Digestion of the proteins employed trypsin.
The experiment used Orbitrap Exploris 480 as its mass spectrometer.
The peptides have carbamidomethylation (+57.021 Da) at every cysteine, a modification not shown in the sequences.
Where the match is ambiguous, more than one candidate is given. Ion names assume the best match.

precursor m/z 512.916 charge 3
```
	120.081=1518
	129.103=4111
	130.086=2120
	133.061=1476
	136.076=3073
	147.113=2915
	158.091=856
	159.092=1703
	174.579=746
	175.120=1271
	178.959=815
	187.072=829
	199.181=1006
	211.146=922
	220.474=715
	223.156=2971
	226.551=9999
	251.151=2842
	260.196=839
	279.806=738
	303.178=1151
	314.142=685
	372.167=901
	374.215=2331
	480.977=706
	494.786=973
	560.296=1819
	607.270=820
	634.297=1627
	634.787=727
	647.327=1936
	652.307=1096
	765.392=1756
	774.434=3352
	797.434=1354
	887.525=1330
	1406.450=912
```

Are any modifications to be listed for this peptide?
Negative.

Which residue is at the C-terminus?
The residue is arginine (R).

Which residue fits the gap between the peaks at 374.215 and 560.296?
The step is 186.081; tryptophan (W) has residue mass 186.079 and matches it.

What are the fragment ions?
175.120 -> y1 | 303.178 -> y3 | 374.215 -> y4 | 560.296 -> y5 | 647.327 -> y6 | 372.167 -> b3 | 634.297 -> b5 | 158.091 -> y1-NH3 | 136.076 -> imm(Y) | 159.092 -> imm(W)

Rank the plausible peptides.
YAHYVGQASWAGAR
Assignment confidence: 99%
Competing matches: none found
Probably mixed in: HLNAESLLK/2 at m/z 512.79, with 147.113 -> y1 | 251.151 -> b2 | 260.196 -> y2 | 652.307 -> b6 | 765.392 -> b7 | 774.434 -> y7 | 887.525 -> y8